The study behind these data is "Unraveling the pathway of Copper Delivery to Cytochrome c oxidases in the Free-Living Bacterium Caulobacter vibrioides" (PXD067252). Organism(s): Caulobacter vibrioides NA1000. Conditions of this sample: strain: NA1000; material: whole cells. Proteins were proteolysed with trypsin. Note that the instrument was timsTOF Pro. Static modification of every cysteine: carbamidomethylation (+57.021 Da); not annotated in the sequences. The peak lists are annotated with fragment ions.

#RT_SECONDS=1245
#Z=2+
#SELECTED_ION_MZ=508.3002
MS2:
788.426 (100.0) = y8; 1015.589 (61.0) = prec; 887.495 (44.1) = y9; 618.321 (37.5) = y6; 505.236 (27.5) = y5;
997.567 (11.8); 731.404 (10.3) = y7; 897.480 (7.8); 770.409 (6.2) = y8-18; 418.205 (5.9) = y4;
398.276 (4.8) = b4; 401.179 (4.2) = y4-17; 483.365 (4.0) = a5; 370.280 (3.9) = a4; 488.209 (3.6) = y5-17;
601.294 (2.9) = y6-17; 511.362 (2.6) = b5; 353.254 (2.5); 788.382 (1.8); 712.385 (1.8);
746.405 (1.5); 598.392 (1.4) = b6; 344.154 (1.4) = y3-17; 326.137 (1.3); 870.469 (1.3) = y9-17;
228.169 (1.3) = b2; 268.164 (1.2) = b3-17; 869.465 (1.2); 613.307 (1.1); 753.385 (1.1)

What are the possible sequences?
KVGLLSGGER (very strong)